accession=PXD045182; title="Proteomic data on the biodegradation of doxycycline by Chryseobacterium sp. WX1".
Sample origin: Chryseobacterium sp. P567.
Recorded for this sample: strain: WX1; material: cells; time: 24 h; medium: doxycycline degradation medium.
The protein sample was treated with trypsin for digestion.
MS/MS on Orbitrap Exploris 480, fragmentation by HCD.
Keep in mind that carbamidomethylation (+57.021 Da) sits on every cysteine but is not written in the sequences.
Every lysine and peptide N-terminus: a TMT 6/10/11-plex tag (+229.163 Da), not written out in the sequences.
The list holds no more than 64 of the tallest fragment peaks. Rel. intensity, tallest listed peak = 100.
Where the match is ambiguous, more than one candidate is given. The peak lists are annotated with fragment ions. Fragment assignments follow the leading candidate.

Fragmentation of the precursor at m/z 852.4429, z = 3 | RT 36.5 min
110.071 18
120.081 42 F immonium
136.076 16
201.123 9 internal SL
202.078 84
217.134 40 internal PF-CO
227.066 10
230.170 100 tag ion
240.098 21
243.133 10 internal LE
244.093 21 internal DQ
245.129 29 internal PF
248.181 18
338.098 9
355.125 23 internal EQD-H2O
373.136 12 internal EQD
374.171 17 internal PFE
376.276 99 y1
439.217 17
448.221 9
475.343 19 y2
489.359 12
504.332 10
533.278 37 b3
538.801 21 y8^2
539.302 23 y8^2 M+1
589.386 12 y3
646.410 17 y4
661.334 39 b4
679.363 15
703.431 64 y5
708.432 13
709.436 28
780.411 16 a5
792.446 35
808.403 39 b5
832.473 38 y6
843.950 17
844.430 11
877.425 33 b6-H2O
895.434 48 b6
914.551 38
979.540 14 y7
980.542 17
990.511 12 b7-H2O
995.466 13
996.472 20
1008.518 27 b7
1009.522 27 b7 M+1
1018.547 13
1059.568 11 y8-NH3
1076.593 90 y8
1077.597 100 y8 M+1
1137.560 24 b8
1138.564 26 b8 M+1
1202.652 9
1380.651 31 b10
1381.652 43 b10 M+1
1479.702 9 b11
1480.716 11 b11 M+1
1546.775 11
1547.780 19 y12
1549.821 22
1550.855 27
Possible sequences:
  STDQFSLEQDVPFEGGNVK, probability 0.99
Mods: only the fixed ones
Chemical formula: C107[13C]8H177N25[15N]2O38
Calculated mass: 2554.2957 Da
Intensity explained: 71%
Protein: Uncharacterized protein (EU348_16825, A0A411DQW5)